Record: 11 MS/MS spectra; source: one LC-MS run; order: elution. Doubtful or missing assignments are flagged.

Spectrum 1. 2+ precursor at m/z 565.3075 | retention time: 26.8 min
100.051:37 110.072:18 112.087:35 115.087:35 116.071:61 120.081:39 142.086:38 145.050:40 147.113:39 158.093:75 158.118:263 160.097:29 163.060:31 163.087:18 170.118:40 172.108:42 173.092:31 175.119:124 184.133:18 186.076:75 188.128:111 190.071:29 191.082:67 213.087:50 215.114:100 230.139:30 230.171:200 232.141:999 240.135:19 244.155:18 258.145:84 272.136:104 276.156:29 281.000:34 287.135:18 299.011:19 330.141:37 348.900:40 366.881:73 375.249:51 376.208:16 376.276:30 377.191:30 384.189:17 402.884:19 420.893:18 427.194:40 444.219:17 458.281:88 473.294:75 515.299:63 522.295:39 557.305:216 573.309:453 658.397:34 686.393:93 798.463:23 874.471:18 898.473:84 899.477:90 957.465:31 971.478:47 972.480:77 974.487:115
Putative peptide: [TMT6plex]-K[Succinyl]DLPDGR
Conf.: strong
Mods: a TMT 6/10/11-plex tag on the N-terminus and succinylation on K1; Precursor mass error: +2.3 ppm; Order not fixed by the main ion series: P4-D5
Fragment matches: 112.087 imm(R-NH3), 158.093 y1-NH3, 175.119 y1, 213.087 int. PD, 215.114 y2-NH3, 230.171 whole tag, 232.141 y2, 330.141 y3-NH3, 427.194 y4-NH3, 444.219 y4, 458.281 b1, 557.305 y5, 573.309 b2, 658.397 a3, 686.393 b3, 898.473 b5, 899.477 b5 iso1

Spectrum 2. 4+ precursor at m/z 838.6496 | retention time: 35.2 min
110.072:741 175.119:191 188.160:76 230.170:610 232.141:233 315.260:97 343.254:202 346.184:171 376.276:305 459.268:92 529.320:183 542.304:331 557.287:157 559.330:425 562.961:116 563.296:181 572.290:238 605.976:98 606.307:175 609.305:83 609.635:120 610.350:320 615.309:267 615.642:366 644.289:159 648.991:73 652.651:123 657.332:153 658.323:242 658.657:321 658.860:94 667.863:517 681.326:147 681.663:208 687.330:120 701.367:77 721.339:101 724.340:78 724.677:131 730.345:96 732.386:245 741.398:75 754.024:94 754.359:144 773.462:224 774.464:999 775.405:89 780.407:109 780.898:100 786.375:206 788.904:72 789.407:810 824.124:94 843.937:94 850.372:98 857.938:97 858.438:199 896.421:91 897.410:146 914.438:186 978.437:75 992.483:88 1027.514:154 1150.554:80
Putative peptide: [TMT6plex]-LTDTSK[TMT6plex]DDENHEESEALQEDM[Oxidation]LGNR via the M+1 peak
Conf.: very strong
Mods: a TMT 6/10/11-plex tag on the N-terminus, a TMT 6/10/11-plex tag on K6 and oxidation on M21; Order not fixed by the main ion series: T2-D3, T4-D7, E19-D20, G23-N24
Fragment matches: 110.072 imm(H), 175.119 y1, 230.170 whole tag, 315.260 a1, 343.254 b1, 346.184 y3, 459.268 y4, 542.304 y5-CH4SO, 559.330 b3, 572.290 b11^3+, 606.307 y5, 610.350 b7^2+, 615.309 b12^3+, 615.642 b12^3+ iso1, 657.332 y6-CH4SO, 658.323 b13^3+, 658.657 b13^3+ iso1, 658.860 b8-H2O^2+, 667.863 b8^2+, 687.330 b14^3+, 730.345 b15^3+, 732.386 b9^2+, 754.024 b16^3+, 754.359 b16^3+ iso1, 780.407 b10-H2O^2+, 780.898 b10-NH3^2+, 786.375 y7-CH4SO, 789.407 b10^2+, 850.372 y7, 857.938 b11^2+, 858.438 b11^2+ iso1, 914.438 y8-CH4SO, 978.437 y8, 1027.514 y9-CH4SO

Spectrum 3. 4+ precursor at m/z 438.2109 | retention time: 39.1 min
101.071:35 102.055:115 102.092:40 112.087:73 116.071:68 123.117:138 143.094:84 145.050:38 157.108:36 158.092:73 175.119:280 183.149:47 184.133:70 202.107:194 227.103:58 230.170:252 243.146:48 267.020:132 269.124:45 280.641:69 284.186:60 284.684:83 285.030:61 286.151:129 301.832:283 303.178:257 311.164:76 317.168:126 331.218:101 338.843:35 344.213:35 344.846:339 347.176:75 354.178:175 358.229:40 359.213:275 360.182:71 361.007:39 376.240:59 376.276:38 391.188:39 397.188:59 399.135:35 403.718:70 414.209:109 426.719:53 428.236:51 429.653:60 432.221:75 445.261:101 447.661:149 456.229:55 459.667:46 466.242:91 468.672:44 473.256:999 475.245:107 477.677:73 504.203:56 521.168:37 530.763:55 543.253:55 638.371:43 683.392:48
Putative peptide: [TMT6plex]-ENPLLPEEEEQR with a calcium ion in place of two protons (+37.947 Da); the site is not settled
Conf.: strong
Fragment matches: 101.071 imm(Q), 102.055 imm(E), 112.087 imm(R-NH3), 157.108 y1-H2O, 158.092 y1-NH3, 175.119 y1, 230.170 whole tag, 286.151 y2-NH3, 303.178 y2, 331.218 a1, 359.213 b1, 414.209 y3-H2O, 432.221 y3, 445.261 a2, 456.229 b2-NH3, 468.672 y7-H2O^2+, 473.256 b2, 477.677 y7^2+, 543.253 y4-H2O, 683.392 b4

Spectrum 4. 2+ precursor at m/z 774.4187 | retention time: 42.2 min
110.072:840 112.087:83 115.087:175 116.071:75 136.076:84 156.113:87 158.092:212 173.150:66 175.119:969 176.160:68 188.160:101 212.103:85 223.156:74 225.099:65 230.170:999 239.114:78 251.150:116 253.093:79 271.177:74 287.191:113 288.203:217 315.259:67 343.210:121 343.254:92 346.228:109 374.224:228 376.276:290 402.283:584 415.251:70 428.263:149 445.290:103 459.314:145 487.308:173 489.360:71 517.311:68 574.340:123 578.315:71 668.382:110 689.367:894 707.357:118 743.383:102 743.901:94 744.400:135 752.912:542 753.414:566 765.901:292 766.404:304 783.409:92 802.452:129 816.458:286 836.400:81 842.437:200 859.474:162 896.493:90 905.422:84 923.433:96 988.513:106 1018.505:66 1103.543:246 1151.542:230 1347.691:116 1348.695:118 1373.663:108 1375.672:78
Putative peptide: [TMT6plex]-GSLSDLGEDR[Deamidated]LR
Conf.: strong
Mods: a TMT 6/10/11-plex tag on the N-terminus and citrullination on R10; Precursor mass error: +4.8 ppm; Order not fixed by the main ion series: none
Fragment matches: 112.087 imm(R-NH3), 158.092 y1-NH3, 175.119 y1, 230.170 whole tag, 271.177 y2-NH3, 287.191 b1, 288.203 y2, 346.228 a2, 374.224 b2, 428.263 y3-NH3, 445.290 y3, 459.314 a3, 487.308 b3, 574.340 b4, 689.367 b5, 765.901 p-NH3^2+, 766.404 p-NH3^2+ iso1, 802.452 b6, 842.437 y7-NH3, 859.474 b7, 988.513 b8, 1103.543 b9

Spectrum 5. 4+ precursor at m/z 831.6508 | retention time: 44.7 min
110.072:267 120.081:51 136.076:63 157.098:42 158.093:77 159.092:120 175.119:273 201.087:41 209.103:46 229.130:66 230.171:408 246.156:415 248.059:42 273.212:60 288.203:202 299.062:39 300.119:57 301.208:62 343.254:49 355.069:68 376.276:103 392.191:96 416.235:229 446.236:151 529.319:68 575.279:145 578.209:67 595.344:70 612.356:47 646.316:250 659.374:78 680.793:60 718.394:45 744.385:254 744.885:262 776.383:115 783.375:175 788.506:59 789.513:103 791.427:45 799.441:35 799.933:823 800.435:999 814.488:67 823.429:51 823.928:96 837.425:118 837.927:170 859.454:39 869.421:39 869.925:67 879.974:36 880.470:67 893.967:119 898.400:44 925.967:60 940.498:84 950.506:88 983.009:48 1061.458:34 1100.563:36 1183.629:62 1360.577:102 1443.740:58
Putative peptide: [TMT6plex]-M[Oxidation]DK[Succinyl]EETK[TMT6plex]DWILPSDYDHAEAEAR
Conf.: weak
Fragment matches: 110.072 imm(H), 136.076 imm(Y), 158.093 y1-NH3, 159.092 imm(W), 175.119 y1, 229.130 y2-NH3, 230.171 whole tag, 246.156 y2, 300.119 int. PSD, 392.191 y7^2+, 446.236 y4, 575.279 y5, 578.209 int. PSDYD, 646.316 y6, 659.374 int. K[TMT6plex]DW, 680.793 y12^2+, 776.383 b8^2+, 783.375 y7, 869.421 b9^2+, 869.925 b9^2+ iso1, 898.400 y8, 925.967 b10^2+, 1061.458 y9, 1360.577 y12

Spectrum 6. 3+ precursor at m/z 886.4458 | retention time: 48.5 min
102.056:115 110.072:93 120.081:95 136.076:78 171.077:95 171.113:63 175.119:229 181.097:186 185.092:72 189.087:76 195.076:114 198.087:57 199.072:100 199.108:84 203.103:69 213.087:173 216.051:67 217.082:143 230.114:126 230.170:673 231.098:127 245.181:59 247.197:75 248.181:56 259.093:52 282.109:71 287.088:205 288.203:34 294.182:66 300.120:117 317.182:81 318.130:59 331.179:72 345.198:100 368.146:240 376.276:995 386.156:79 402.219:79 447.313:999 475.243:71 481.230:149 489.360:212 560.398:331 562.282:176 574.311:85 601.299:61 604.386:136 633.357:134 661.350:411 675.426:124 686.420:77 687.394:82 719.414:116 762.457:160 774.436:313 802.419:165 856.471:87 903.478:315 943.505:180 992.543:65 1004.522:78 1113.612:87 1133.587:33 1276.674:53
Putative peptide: [TMT6plex]-W[Dioxidation]NVLETQSETSETESDIAK[TMT6plex]
Conf.: strong
Mods: a TMT 6/10/11-plex tag on the N-terminus, dioxidation on W1 and a TMT 6/10/11-plex tag on K19; Precursor mass error: +1.3 ppm; Order not fixed by the main ion series: W1-N2, Q7-E12, T13-E14
Fragment matches: 102.056 imm(E), 171.077 int. TS-H2O, 189.087 int. TS, 199.072 int. SE-H2O, 203.103 int. ET-CO, 213.087 int. ET-H2O, 217.082 int. SE, 230.114 int. TQ, 230.170 whole tag, 231.098 int. ET, 300.120 int. SET-H2O, 318.130 int. SET, 376.276 y1, 447.313 y2, 560.398 y3, 562.282 b2, 633.357 a3, 661.350 b3, 675.426 y4, 762.457 y5, 774.436 b4, 903.478 b5, 992.543 y7, 1004.522 b6

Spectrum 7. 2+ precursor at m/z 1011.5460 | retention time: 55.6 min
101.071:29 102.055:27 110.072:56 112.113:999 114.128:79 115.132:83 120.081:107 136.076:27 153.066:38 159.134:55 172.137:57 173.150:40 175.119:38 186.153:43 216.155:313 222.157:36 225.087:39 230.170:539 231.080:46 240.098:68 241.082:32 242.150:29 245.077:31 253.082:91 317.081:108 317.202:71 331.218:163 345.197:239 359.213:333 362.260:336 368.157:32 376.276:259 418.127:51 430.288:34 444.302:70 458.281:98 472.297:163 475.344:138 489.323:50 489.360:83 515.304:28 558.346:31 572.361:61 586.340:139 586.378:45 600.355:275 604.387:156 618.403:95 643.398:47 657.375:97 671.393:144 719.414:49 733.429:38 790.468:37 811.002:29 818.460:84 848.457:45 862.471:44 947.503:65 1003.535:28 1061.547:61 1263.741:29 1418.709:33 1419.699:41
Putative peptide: [TMT6plex]-ELQAFENIEDDIK[TMT6plex]
Conf.: moderate
Fragment matches: 101.071 imm(Q), 102.055 imm(E), 120.081 imm(F), 230.170 whole tag, 331.218 a1, 359.213 b1, 376.276 y1, 444.302 a2, 472.297 b2, 489.360 y2, 572.361 a3, 586.378 y3-H2O, 600.355 b3, 604.387 y3, 643.398 a4, 671.393 b4, 719.414 y4, 790.468 a5, 818.460 b5, 848.457 y5, 947.503 b6, 1061.547 b7, 1418.709 b10

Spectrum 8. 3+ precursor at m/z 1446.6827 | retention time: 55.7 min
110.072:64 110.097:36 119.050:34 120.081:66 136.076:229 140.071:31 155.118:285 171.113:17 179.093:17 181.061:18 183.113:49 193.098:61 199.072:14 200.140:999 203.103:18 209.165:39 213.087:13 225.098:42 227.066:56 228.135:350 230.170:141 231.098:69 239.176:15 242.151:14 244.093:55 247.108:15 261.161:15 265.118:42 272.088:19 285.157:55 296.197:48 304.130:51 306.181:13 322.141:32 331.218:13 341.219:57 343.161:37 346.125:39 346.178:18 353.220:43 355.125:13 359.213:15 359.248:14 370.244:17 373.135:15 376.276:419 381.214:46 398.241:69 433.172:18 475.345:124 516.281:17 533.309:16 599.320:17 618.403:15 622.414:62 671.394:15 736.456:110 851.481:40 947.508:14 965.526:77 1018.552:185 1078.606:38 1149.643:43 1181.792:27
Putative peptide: [TMT6plex]-LGYTEDQVVSC[Carbamidomethyl]DFNSNSHSSTFDAGAGIALNDNFVK[TMT6plex]
Conf.: weak
Fragment matches: 110.072 imm(H), 120.081 imm(F), 136.076 imm(Y), 230.170 whole tag, 242.151 int. AGI, 244.093 int. DAG, 304.130 int. GYT-H2O, 322.141 int. GYT, 343.161 int. DQV, 346.125 int. TED, 355.125 int. EDQ-H2O, 359.248 y1-NH3, 373.135 int. EDQ, 376.276 y1, 475.345 y2, 622.414 y3, 736.456 y4, 851.481 y5, 947.508 y6-H2O, 965.526 y6, 1078.606 y7, 1149.643 y8

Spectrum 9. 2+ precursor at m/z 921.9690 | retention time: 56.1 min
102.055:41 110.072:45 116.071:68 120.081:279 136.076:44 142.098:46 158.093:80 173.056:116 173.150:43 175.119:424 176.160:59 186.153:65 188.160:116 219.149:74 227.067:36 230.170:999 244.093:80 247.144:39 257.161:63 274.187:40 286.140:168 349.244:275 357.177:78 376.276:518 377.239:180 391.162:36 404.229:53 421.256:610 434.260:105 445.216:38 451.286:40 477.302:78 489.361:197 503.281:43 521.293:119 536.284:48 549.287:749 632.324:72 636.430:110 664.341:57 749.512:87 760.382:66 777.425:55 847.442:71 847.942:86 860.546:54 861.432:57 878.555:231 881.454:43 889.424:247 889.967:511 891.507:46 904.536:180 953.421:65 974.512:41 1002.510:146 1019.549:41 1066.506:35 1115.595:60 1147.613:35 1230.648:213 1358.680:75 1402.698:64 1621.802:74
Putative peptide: [TMT6plex]-FGDM[Oxidation]QEIIQN[Deamidated]FVR
Conf.: very strong
Mods: a TMT 6/10/11-plex tag on the N-terminus, oxidation on M4 and deamidation on N10; Precursor mass error: +2.7 ppm; Order not fixed by the main ion series: none
Fragment matches: 102.055 imm(E), 120.081 imm(F), 158.093 y1-NH3, 175.119 y1, 230.170 whole tag, 257.161 y2-NH3, 274.187 y2, 349.244 a1, 357.177 int. IQN[Deamidated], 377.239 b1, 391.162 int. QN[Deamidated]F, 404.229 y3-NH3, 421.256 y3, 434.260 b2, 521.293 a3, 536.284 y4, 549.287 b3, 632.324 b4-CH4SO, 664.341 y5, 760.382 b5-CH4SO, 777.425 y6, 889.424 b6-CH4SO, 889.967 p-CH4SO^2+, 953.421 b6, 1002.510 b7-CH4SO, 1019.549 y8, 1066.506 b7, 1115.595 b8-CH4SO, 1147.613 y9, 1230.648 y10-CH4SO, 1358.680 b10-CH4SO, 1402.698 y12-CH4SO

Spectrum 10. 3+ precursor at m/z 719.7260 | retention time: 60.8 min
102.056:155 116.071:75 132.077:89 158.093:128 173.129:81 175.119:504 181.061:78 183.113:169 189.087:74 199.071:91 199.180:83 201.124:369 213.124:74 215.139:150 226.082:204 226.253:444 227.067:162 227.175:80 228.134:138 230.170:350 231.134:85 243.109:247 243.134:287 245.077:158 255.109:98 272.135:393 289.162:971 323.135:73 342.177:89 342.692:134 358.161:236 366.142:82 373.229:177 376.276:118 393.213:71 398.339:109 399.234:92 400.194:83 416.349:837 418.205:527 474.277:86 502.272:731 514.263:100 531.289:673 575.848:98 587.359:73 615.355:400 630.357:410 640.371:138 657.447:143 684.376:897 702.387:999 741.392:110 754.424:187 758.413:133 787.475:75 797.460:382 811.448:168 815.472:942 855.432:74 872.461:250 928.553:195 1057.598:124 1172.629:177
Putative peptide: [TMT6plex]-E[Methyl]EISLLEDLNQVIENR
Conf.: strong
Mods: a TMT 6/10/11-plex tag on the N-terminus and methylation on E1; Precursor mass error: +1.6 ppm; Order not fixed by the main ion series: none
Fragment matches: 102.056 imm(E), 158.093 y1-NH3, 173.129 int. IS-CO, 175.119 y1, 183.113 int. IS-H2O, 199.180 int. LL-CO, 201.124 int. IS, 215.139 int. EI-CO, 227.067 int. ED-H2O, 227.175 int. LL, 228.134 int. LN, 230.170 whole tag, 243.109 int. NQ, 243.134 int. EI, 245.077 int. ED, 272.135 y2-NH3, 289.162 y2, 342.177 int. NQV, 358.161 int. LED, 373.229 b1, 400.194 y3-H2O, 418.205 y3, 474.277 a2, 502.272 b2, 514.263 y4-NH3, 531.289 y4, 587.359 a3, 615.355 b3, 630.357 y5, 684.376 b4-H2O, 702.387 b4, 741.392 y6-NH3, 758.413 y6, 787.475 a5, 797.460 b5-H2O, 815.472 b5, 855.432 y7-NH3, 872.461 y7, 928.553 b6, 1057.598 b7, 1172.629 b8

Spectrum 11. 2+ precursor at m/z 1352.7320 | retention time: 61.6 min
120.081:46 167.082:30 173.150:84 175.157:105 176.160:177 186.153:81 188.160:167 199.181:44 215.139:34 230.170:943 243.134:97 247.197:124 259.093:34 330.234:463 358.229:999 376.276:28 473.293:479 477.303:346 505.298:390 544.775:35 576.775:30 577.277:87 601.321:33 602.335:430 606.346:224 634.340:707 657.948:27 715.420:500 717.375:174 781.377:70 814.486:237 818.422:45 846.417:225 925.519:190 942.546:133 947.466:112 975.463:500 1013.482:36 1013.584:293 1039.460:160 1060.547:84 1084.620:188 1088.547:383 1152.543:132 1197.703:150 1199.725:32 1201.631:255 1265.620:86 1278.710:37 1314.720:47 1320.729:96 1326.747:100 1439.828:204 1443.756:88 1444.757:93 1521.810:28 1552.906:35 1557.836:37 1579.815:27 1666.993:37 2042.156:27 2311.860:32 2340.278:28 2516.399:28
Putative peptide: [TMT6plex]-QFEM[Oxidation]EELILELAAQVLED[Dehydrated]K[TMT6plex]
Conf.: strong
Mods: a TMT 6/10/11-plex tag on the N-terminus, oxidation on M4, dehydration on D18 and a TMT 6/10/11-plex tag on K19; Precursor mass error: +1.8 ppm; Order not fixed by the main ion series: none
Fragment matches: 120.081 imm(F), 215.139 int. EL-CO, 230.170 whole tag, 243.134 int. EL, 259.093 int. EE, 330.234 a1, 358.229 b1, 376.276 y1, 473.293 y2, 477.303 a2, 505.298 b2, 602.335 y3, 606.346 a3, 634.340 b3, 715.420 y4, 717.375 b4-CH4SO, 781.377 b4, 814.486 y5, 846.417 b5-CH4SO, 925.519 y6-NH3, 942.546 y6, 975.463 b6-CH4SO, 1013.584 y7, 1039.460 b6, 1084.620 y8, 1088.547 b7-CH4SO, 1152.543 b7, 1197.703 y9, 1201.631 b8-CH4SO, 1265.620 b8, 1314.720 b9-CH4SO, 1320.729 p-CH4SO^2+, 1326.747 y10, 1439.828 y11, 1443.756 b10-CH4SO, 1444.757 b10-CH4SO iso1, 1552.906 y12

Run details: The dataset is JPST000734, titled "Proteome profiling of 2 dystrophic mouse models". Biological source: Mus musculus. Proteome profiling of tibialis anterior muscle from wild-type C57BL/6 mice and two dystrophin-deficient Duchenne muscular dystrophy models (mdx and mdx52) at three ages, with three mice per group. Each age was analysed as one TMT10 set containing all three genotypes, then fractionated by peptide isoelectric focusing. Sample conditions: strain: C57BL/6 background; material: tibialis anterior muscle; health: mixed: healthy and Duchenne muscular dystrophy models; multiplexed genotypes: wild type, mdx, mdx52 (3 mice each); fraction: IEF fraction 15. The sample was digested using trypsin. Acquired on Q Exactive with HCD.